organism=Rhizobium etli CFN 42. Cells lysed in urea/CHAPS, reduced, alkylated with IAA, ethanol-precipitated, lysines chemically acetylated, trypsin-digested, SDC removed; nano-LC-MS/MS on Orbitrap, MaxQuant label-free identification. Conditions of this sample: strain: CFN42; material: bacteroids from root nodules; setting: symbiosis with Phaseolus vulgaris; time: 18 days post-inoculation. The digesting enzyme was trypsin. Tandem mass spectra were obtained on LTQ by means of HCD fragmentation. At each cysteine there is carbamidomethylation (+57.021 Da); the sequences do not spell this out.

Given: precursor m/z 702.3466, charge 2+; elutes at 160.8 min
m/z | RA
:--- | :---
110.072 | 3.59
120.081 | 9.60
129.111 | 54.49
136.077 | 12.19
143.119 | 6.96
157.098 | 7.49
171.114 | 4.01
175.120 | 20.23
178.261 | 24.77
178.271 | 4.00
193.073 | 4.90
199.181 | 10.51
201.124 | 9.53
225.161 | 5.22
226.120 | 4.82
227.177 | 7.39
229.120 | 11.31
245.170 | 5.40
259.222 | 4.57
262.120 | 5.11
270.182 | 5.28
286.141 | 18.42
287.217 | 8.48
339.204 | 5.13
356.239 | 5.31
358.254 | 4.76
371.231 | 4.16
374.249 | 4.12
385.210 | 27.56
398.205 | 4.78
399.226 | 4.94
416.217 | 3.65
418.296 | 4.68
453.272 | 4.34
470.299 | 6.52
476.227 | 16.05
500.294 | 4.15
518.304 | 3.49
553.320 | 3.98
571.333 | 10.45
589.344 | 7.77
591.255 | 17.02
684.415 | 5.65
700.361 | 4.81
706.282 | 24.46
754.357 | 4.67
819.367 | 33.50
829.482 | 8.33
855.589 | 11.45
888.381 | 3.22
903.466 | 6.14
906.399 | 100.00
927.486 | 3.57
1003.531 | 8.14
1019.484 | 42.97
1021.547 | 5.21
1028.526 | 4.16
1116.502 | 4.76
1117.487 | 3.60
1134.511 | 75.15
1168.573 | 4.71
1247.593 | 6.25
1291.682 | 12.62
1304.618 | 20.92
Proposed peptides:
* VGIDLSLDDWDR (99%)
Backbone bonds with an ion: 10 of 11
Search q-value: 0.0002
Protein's organism: Rhizobium etli
Precursor neutral mass: 1402.679 Da
Annotated peaks:
m/z 143.119: int GI-CO
m/z 157.098: b2
m/z 171.114: int GI
m/z 175.120: y1
m/z 201.124: int LS
m/z 229.120: int ID
m/z 270.182: b3
m/z 286.141: int GID
m/z 385.210: b4
m/z 399.226: int GIDL
m/z 476.227: y3
m/z 591.255: y4
m/z 706.282: y5
m/z 819.367: y6
m/z 888.381: y7-H2O
m/z 906.399: y7
m/z 1019.484: y8
m/z 1116.502: y9-H2O
m/z 1117.487: y9-NH3
m/z 1134.511: y9
m/z 1247.593: y10
m/z 1304.618: y11